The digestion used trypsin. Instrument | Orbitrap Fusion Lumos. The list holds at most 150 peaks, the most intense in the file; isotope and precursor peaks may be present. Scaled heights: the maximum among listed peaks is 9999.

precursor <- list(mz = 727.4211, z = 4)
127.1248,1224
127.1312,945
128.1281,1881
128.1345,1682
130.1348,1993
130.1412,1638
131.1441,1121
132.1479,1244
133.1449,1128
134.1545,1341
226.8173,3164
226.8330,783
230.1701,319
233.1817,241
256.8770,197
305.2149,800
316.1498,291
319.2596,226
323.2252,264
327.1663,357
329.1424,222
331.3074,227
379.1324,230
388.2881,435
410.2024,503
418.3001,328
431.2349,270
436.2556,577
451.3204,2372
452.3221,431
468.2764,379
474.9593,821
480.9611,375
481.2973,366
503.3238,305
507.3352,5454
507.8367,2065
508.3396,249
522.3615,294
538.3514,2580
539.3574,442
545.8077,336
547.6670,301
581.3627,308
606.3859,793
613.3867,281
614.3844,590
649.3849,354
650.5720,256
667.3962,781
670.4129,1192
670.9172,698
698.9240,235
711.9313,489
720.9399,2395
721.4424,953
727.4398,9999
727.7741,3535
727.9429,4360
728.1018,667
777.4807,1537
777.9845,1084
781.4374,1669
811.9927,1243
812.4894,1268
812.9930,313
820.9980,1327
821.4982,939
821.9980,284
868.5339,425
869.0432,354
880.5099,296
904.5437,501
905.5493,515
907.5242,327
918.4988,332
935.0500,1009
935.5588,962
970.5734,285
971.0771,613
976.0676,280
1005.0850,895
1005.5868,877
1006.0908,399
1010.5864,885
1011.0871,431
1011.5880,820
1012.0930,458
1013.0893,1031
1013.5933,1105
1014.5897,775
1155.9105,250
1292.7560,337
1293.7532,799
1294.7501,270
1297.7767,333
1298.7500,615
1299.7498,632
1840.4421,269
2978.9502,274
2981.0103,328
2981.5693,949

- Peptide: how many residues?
  Number of residues: 18.

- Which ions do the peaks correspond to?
  451.3204	y1 +K(+304.21)
538.3514	y2 +S
667.3962	y3 +E
781.4374	y4 +N
880.5099	y5 +V
468.2764	b1 +(+304.21)-Y
581.3627	b2 +I
507.3352	b3(2+) +K(+304.21)
606.3859	b5(2+) +PT
670.4129	b6(2+) +Q
720.9399	b7(2+) +T
777.4807	b8(2+) +I
820.9980	b9(2+) +S
935.0500	b11(2+) +ID
970.5734	b12(2+) +A
649.3849	y3-H2O
711.9313	b7-H2O(2+)
811.9927	b9-H2O(2+)
868.5339	b10-H2O(2+)
1005.0850	b13-H2O(2+)
316.1498	internal-SID
327.1663	internal-PTQ
305.2149	intact tag
127.1248	tag reporter
127.1312	tag reporter
128.1281	tag reporter
128.1345	tag reporter
130.1348	tag reporter
130.1412	tag reporter
131.1441	tag reporter
132.1479	tag reporter
133.1449	tag reporter
134.1545	tag reporter
452.3221	y1 13C
507.8367	b3(2+) 13C
508.3396	b3(2+) 13C2
539.3574	y2 13C
670.9172	b6(2+) 13C
721.4424	b7(2+) 13C
777.9845	b8(2+) 13C
812.4894	b9-H2O(2+) 13C
812.9930	b9-H2O(2+) 13C2
821.4982	b9(2+) 13C
821.9980	b9(2+) 13C2
869.0432	b10-H2O(2+) 13C
935.5588	b11(2+) 13C
971.0771	b12(2+) 13C
1005.5868	b13-H2O(2+) 13C
1006.0908	b13-H2O(2+) 13C2

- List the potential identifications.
  - (+304.21)-YIK(+304.21)PTQTISIDASVNESK(+304.21) [near certain, 99%]

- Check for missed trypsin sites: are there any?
  No.

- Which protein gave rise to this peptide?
  Putative N6-adenine-specific DNA methylase (Bd0946, Q6MPB2), residues 84 to 101.

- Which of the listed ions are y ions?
  y1, y2, y3, y4 and y5.